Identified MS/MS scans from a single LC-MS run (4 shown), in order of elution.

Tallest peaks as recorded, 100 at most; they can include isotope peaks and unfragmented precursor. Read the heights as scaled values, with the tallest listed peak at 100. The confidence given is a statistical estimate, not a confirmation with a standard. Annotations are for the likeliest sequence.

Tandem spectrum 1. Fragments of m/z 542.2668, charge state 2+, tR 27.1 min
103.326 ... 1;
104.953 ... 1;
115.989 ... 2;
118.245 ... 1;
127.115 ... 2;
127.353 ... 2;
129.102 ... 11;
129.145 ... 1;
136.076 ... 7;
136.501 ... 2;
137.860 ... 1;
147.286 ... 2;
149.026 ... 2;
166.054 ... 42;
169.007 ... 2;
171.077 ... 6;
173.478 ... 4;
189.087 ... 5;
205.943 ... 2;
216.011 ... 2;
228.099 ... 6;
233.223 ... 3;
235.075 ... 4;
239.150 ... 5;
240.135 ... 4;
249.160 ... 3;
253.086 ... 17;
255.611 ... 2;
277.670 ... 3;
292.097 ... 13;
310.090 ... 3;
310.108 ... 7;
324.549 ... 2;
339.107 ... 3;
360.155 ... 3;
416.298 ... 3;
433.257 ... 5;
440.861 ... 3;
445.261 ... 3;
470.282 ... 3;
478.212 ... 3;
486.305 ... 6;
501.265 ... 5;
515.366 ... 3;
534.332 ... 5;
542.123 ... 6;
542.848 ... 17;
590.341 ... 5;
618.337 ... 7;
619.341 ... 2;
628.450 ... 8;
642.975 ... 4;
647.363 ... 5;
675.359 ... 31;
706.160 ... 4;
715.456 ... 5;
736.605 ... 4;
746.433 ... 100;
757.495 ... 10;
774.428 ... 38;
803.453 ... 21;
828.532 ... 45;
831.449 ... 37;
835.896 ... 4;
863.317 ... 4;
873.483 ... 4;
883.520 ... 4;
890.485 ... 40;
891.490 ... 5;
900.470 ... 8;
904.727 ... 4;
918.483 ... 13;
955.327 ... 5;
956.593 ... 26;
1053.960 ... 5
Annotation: 166.054: y1 | 253.086: y2 | 310.108: y3 | 433.257: b3 | 618.337: b6 | 675.359: b7 | 774.428: b8 | 831.449: b9 | 918.483: b10 | 189.087: y2-CH4SO | 235.075: y2-H2O | 292.097: y3-H2O | 900.470: b10-H2O | 249.160: a2 | 590.341: a6 | 647.363: a7 | 746.433: a8 | 803.453: a9 | 890.485: a10 | 136.076: immonium Y | 619.341: b6 M+1 | 891.490: a10 M+1
Suggested sequence: YLRGGAGVGSM[Oxidation] (firm, 99%)

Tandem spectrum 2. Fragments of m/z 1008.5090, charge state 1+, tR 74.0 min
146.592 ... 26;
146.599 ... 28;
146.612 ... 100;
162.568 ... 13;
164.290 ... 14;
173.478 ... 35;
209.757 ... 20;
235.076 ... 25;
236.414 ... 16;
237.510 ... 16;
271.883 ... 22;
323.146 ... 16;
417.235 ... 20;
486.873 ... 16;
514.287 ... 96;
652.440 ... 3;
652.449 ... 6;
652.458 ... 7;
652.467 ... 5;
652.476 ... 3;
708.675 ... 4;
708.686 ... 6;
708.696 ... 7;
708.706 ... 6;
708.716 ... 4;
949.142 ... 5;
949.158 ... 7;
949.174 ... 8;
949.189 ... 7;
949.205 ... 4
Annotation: 417.235: y4 | 514.287: y5 | 235.076: b2
Suggested sequence: SM[Oxidation]FLPPTTV (good, 90%)

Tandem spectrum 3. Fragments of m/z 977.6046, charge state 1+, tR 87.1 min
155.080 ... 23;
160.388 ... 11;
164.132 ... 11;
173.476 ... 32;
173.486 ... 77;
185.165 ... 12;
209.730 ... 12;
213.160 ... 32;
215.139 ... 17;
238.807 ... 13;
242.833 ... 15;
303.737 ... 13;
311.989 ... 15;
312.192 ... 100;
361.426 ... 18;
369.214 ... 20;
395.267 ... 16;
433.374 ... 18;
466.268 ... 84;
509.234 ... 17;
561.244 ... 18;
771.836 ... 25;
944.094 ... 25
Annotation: 215.139: y2 | 312.192: y3 | 369.214: y4 | 466.268: y5 | 213.160: b2 | 185.165: a2 | 155.080: internal PG
Suggested sequence: VLLSVPGPPV (firm, 99%)

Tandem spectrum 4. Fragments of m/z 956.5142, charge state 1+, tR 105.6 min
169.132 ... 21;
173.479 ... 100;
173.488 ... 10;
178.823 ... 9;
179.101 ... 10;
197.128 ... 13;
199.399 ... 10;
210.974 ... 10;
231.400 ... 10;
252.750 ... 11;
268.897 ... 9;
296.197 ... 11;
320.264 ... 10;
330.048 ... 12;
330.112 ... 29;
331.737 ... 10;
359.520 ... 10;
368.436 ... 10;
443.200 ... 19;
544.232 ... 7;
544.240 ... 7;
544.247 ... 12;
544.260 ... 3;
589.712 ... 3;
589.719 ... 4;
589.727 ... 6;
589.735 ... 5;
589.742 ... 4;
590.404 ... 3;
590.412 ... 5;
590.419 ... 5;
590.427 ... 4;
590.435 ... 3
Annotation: 330.112: b3 | 443.200: b4 | 544.247: b5
Suggested sequence: [Gln->pyro-Glu]-QM[Oxidation]ALTPVVV (good, 90%)

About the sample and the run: Sample from Homo sapiens. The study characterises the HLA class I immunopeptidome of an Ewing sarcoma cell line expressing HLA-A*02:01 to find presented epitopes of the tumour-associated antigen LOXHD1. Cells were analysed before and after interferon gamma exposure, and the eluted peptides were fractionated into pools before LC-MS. Recorded for this sample: run type: fraction series; strain: SK-N-MC expressing HLA-A*02:01; material: cells; health: Ewing sarcoma; treatment: untreated; extract: HLA class I peptides (bb7.2 immunoprecipitation); fraction: 3. Measurement was carried out with no protease digestion. The instrument used was Orbitrap Fusion.